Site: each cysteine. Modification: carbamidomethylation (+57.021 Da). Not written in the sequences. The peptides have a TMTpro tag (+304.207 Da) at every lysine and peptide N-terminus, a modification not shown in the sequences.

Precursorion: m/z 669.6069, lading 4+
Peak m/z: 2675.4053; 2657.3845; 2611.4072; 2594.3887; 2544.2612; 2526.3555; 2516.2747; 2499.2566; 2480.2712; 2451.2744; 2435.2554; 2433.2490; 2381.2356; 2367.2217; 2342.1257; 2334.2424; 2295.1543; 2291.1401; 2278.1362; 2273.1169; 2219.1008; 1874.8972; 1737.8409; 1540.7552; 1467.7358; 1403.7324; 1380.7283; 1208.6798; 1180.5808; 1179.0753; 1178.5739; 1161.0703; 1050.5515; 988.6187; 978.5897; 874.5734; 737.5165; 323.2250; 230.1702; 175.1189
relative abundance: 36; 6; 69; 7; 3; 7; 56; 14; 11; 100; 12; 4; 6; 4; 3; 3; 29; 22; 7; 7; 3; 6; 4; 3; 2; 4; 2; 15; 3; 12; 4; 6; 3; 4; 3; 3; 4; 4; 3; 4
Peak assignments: y1 (175.1189) | b1 (737.5165) | b2 (874.5734) | y5 (978.5897) | b3 (988.6187) | y7 (1208.6798) | y9 (1380.7283) | b7-CH4SO (1403.7324) | b7 (1467.7358) | y10 (1540.7552) | y12-CH4SO (1737.8409) | y13-CH4SO (1874.8972) | precursor (2675.4053)
Matches:
#1 KHNM[+15.9949]CGDTEEEKIR, 90%
Calculated monoisotopic mass: 2674.3989 Da
Precursor mass error: -0.1 ppm
Intensity explained: 18%
Bonds covered: 8 of 13
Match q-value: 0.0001
Organism: Rattus norvegicus
Measured neutral mass: 2674.398 Da
Stretches of unproven order: G6-D7, T8-E9, E10-I13

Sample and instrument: Material from Rattus norvegicus was analysed. Sample details: material: hippocampus; time: aged (70 weeks old at start); tmt mix: ethanol gavage and water gavage rats; fraction: 3. The proteins underwent trypsin digestion. MS used: Q Exactive HF.